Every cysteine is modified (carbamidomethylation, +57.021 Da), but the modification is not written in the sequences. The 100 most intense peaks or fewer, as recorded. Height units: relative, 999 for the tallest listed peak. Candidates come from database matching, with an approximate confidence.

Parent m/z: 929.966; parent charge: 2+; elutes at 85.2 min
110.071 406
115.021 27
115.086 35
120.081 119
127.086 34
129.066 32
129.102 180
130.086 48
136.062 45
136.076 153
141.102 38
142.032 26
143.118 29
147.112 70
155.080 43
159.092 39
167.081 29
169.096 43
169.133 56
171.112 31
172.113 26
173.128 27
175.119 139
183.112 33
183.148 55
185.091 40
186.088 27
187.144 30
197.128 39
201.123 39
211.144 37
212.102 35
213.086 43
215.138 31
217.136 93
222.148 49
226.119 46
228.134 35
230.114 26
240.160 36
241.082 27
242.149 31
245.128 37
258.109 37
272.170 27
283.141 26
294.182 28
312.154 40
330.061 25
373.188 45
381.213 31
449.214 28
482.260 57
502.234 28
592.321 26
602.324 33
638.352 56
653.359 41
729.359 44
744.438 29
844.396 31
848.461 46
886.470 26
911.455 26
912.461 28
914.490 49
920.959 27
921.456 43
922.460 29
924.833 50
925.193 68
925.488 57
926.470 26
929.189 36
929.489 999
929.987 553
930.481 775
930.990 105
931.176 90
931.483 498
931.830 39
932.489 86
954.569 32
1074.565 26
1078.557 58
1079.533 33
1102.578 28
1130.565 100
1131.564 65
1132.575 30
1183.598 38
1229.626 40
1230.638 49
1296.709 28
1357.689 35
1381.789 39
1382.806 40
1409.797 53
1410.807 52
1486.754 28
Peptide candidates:
1. MLQEQVSEYLGVTSFK (near certain)
PTMs: none; Calculated monoisotopic mass: 1857.9183 Da; Share of listed intensity explained: 19%; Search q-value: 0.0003; Source protein: PHD finger protein 10 (PHF10, Q8WUB8); Location: 89-104; Species: Homo sapiens; Cleavage: one end was not made by the enzyme
Peak identities: 120.081 F immonium, 129.102 y1-H2O+, 130.086 y1-NH3+, 136.076 Y immonium, 147.112 y1+, 217.136 a2+, 245.128 b2+, 294.182 y2+, 373.188 b3+, 381.213 y3+, 482.260 y4+, 502.234 b4+, 638.352 y6+, 729.359 b6+, 914.490 y8+, 920.959 parent-H2O++, 921.456 parent-NH3++, 1130.565 y10+, 1131.564 y10+ isotope, 1132.575 y10+ 2nd isotope, 1229.626 y11+, 1230.638 y11+ isotope, 1357.689 y12+, 1486.754 y13+

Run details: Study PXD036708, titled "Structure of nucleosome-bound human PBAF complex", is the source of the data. Species: Homo sapiens. Conditions of this sample: strain: Expi293F; material: purified recombinant PBAF complex bound to acetylated nucleosome; treatment: DSS cross-linking with ADP-BeF3. Protein cleavage by trypsin. MS2 spectra: HCD, acquired on Q Exactive.